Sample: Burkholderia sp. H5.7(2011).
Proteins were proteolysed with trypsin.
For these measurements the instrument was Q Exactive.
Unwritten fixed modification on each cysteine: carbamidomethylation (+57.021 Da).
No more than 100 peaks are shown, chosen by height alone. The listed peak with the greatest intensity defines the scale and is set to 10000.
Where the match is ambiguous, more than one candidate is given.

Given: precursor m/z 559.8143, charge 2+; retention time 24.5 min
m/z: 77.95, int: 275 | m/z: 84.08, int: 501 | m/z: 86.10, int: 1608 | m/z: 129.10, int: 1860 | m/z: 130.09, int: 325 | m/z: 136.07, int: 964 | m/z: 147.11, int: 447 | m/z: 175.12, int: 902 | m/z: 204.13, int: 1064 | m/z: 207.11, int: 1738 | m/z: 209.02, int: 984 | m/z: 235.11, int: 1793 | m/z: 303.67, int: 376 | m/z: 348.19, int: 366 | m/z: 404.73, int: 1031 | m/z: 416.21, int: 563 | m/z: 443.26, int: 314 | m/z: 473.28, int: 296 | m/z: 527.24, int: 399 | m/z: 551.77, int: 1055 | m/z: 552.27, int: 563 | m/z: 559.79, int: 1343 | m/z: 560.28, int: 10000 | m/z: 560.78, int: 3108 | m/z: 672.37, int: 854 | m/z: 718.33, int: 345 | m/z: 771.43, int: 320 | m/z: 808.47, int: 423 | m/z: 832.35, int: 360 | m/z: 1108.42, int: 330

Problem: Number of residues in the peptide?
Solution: It has 10 residues.

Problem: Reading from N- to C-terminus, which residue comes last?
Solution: Lysine (K).

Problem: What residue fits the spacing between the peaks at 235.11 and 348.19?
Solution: Spacing 113.08 -> leucine or isoleucine (L/I), residue mass 113.08.

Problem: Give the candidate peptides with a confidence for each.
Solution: AYLVKQPDGK
Est. probability: 99%

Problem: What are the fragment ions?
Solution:
129.10: y1-H2O+
235.11: b2+
207.11: a2+
86.10: immonium L/I
204.13: y2+
136.07: immonium Y
672.37: y6+
416.21: y4+
84.08: immonium K-NH3
147.11: y1+
527.24: y5-NH3+
348.19: b3+
130.09: y1-NH3+
771.43: y7+

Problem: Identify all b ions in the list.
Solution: b2 and b3.

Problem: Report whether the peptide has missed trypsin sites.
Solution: Missed sites: 1, after K5.